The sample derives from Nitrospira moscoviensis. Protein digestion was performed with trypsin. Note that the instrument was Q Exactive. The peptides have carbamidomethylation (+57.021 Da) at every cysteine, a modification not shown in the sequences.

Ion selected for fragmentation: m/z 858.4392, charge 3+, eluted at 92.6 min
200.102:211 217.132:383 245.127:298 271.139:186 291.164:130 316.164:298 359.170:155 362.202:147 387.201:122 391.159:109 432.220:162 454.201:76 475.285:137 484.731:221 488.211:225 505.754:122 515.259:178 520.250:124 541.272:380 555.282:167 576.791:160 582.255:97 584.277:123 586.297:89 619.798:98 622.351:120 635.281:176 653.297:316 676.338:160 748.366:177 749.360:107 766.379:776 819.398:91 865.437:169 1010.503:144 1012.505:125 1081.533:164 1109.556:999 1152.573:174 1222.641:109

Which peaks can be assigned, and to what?
291.16  y3+ +SGK
362.20  y4+ +A
475.29  y5+ +L
622.35  y6+ +F
865.44  y8+ +NE
1012.51  y9+ +F
1109.56  y10+ +P
555.28  y10++
1222.64  y11+ +I
454.20  b4+
582.26  b5+ +Q
653.30  b6+ +A
766.38  b7+ +L
432.22  b8++ +P
1010.50  b9+ +F
505.75  b9++
1081.53  b10+ +A
541.27  b10++
1152.57  b11+ +A
576.79  b11++
676.34  b13++ +QA
635.28  b6-H2O+
748.37  b7-H2O+
749.36  b7-NH3+
200.10  internal-QA
217.13  internal-PF-CO
245.13  internal-PF
271.14  internal-AAQ
316.16  internal-PFA
359.17  internal-PFN
387.20  internal-PFAA
391.16  internal-FNE
488.21  internal-PFNE
515.26  internal-PFAAQ
586.30  internal-PFAAQA

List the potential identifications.
#1 TSHQQALPFAAQAIPFNEFLASGK [very high, 99%]

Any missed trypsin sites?
Zero missed sites.

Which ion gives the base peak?
m/z 1109.556 is identified as y10+, representing the last 10 residues (PFNEFLASGK), charge 1+.